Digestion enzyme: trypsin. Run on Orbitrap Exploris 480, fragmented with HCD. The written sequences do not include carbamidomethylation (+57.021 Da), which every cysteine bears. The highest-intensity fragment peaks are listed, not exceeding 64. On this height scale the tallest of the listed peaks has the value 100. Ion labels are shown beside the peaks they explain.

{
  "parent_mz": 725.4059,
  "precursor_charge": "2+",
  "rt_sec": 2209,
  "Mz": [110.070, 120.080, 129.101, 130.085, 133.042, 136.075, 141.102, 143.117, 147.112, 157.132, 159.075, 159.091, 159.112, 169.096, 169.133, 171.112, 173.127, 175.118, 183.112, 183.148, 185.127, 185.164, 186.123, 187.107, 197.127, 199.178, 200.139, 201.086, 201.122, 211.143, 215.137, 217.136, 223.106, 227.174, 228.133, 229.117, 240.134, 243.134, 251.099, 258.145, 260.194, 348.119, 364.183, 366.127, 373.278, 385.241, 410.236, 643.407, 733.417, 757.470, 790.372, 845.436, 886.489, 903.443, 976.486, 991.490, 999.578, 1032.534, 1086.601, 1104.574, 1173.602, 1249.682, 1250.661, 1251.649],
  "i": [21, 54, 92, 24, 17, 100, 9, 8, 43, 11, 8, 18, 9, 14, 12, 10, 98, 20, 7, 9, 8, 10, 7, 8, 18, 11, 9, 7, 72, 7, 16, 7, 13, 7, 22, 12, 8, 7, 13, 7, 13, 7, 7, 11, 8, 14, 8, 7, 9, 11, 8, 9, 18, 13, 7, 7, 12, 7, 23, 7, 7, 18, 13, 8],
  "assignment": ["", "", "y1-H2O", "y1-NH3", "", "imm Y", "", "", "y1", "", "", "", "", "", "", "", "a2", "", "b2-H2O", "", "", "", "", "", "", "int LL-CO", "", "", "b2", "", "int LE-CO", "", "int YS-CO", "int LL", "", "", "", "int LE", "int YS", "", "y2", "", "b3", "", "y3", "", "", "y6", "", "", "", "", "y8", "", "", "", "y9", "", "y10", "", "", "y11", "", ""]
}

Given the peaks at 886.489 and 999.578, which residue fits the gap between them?
It works out to 113.089, which fits leucine or isoleucine (L/I) (residue mass 113.084).

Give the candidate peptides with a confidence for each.
TVYSLENGNVLLK (confidence 90%)

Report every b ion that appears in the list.
b2 and b3.

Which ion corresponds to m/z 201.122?
The ion observed at m/z 201.122 is b2. It represents the first 2 residues (TV), charge 1+.